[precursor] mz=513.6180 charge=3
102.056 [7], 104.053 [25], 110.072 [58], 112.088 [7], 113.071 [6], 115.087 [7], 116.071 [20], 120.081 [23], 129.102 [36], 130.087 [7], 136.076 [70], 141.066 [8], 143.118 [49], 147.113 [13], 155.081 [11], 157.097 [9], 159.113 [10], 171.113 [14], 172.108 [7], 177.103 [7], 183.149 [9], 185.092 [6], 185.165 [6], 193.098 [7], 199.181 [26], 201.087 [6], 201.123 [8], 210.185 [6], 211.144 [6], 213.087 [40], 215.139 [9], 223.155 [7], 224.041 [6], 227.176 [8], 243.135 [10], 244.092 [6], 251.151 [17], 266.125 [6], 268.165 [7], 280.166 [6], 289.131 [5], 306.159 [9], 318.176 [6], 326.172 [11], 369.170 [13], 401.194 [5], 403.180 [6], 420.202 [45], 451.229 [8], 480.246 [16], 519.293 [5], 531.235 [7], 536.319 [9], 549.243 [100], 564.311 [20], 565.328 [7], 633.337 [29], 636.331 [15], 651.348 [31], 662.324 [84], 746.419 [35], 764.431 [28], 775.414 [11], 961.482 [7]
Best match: GE[Methyl]LHLSILIENMR (prob. 85%); alternatively anything else (prob. 15%)
Modified residues: methylation on E2; Molecular formula: C67H115N19O20S; Calculated monoisotopic mass: 1537.8286 Da; Bond coverage: 9 of 12; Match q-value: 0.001; Protein's organism: Bacillus subtilis; Neutral mass: 1537.832 Da; Stretches of unproven order: G1-E2, L3-H4, M12-R13
Peak assignments: 102.056 [imm. E], 104.053 [imm. M], 110.072 [imm. H], 112.088 [imm. R-NH3], 199.181 [internal-IL-CO], 201.087 [b2], 201.123 [internal-LS], 215.139 [internal-IE-CO], 223.155 [internal-LH-CO], 227.176 [internal-IL], 243.135 [internal-IE], 244.092 [internal-EN], 251.151 [internal-LH], 266.125 [y4-H2O++], 289.131 [y2-NH3], 306.159 [y2], 326.172 [b6++], 403.180 [y3-NH3], 420.202 [y3], 451.229 [b4], 531.235 [y4-H2O], 536.319 [a5], 549.243 [y4], 564.311 [b5], 633.337 [b6-H2O], 651.348 [b6], 662.324 [y5], 746.419 [b7-H2O], 764.431 [b7], 775.414 [y6]

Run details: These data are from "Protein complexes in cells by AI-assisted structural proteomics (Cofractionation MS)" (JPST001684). Origin (species): Bacillus subtilis subsp. subtilis str. 168. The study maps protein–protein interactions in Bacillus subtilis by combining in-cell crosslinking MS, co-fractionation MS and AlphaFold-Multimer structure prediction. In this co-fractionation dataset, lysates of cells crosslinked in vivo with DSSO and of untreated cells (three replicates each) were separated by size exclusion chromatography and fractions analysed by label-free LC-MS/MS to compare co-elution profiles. Conditions of this sample: strain: 168. Protease used: trypsin. Acquisition was done on Q Exactive.